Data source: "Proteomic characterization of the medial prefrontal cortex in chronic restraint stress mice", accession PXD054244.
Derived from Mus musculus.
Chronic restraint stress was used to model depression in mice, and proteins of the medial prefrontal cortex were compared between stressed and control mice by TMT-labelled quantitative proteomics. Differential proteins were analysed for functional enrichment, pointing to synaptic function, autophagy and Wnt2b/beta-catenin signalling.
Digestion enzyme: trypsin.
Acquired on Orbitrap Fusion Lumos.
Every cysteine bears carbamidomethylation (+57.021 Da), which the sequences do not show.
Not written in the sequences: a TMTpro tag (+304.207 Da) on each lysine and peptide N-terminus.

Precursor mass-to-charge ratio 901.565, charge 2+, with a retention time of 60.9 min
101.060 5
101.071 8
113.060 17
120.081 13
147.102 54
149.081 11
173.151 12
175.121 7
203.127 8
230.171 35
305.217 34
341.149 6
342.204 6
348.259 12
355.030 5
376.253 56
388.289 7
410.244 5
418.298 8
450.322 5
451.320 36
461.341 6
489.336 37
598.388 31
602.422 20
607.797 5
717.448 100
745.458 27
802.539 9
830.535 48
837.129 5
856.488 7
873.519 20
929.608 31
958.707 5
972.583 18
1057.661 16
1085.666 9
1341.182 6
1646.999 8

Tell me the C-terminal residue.
Lysine (K)

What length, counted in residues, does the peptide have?
It contains 10 residues.

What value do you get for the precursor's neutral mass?
1801.115 Da, where the mass equals 2 times (m/z − 1.00728).

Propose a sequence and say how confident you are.
AILDLVQFFK [0.99]

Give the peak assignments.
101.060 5 unknown
101.071 8 Q immonium
113.060 17 unknown
120.081 13 F immonium
147.102 54 unknown
149.081 11 unknown
173.151 12 unknown
175.121 7 unknown
203.127 8 unknown
230.171 35 unknown
305.217 34 intact tag
341.149 6 unknown
342.204 6 int ILD
348.259 12 a1
355.030 5 unknown
376.253 56 b1
388.289 7 unknown
410.244 5 unknown
418.298 8 unknown
450.322 5 unknown
451.320 36 y1
461.341 6 a2
489.336 37 b2
598.388 31 y2
602.422 20 b3
607.797 5 unknown
717.448 100 b4
745.458 27 y3
802.539 9 a5
830.535 48 b5
837.129 5 unknown
856.488 7 y4-NH3
873.519 20 y4
929.608 31 b6
958.707 5 unknown
972.583 18 y5
1057.661 16 b7
1085.666 9 y6
1341.182 6 unknown
1646.999 8 unknown